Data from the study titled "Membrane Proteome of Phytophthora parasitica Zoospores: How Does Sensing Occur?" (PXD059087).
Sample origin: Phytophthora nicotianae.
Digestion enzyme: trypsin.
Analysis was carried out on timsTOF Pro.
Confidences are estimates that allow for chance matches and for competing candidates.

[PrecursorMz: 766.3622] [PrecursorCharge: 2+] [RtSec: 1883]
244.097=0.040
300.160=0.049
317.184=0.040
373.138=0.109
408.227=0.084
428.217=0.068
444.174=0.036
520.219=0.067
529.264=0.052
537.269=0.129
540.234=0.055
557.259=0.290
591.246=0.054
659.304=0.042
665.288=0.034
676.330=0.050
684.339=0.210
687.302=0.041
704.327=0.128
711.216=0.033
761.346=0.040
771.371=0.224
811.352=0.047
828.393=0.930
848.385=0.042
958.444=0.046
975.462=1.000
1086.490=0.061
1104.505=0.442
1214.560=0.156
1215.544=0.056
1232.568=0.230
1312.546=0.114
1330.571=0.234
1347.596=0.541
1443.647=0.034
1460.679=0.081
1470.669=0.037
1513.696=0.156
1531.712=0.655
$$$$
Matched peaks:
y8	975.462
y7	828.393
parent	1531.712
y11	1347.596
y9	1104.505
b5	557.259
y11-NH3	1330.571
y10	1232.568
y6	771.371
y5	684.339
y10-H2O	1214.560
y4	537.269
b6	704.327
internal DQE	373.138
y3	408.227
y12	1460.679
b4	428.217
y9-H2O	1086.490
y10-NH3	1215.544
b5-NH3	540.234
a5	529.264
a6	676.330
b3	300.160
y8-NH3	958.444
b8	848.385
b6-NH3	687.302
b7	761.346
y11-H2O++	665.288
y12-NH3	1443.647
Sequence: AIDQEFGSFENFK, very strong
Modified residues: none; Formula: C70H98N16O23; Theoretical neutral mass: 1530.6991 Da; Explained intensity: 90%; Bonds covered: 10 of 12; Observed mass: 1530.710 Da